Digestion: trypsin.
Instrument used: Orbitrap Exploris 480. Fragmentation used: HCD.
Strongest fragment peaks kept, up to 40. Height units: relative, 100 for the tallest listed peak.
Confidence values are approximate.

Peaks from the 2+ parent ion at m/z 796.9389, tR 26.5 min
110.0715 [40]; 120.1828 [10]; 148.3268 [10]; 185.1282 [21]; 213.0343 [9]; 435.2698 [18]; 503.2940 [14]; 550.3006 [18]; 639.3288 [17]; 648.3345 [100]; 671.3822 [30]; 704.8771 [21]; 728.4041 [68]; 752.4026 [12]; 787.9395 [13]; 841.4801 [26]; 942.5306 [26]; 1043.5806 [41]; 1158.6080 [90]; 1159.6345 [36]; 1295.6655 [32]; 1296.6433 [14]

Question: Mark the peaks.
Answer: y5 (503.2940) | y7 +PA (671.3822) | y8 +G (728.4041) | y9 +L (841.4801) | y10 +T (942.5306) | y11 +T (1043.5806) | y12 +D (1158.6080) | y13 +H (1295.6655) | y13(2+) (648.3345) | y14(2+) +I (704.8771) | b2 +IA (185.1282) | b4 +IH (435.2698) | b5 +D (550.3006) | y13-18(2+) (639.3288) | p-18(2+) (787.9395) | H immonium (110.0715)

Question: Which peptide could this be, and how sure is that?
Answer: IAIHDTTLGPALGGTR
Confidence: near certain, 99%

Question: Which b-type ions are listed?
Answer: b2, b4 and b5.

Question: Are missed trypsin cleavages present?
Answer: There are none.

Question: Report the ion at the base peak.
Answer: m/z 648.3345 is assigned as y13(2+), that is, the last 13 residues (HDTTLGPALGGTR), charge 2+.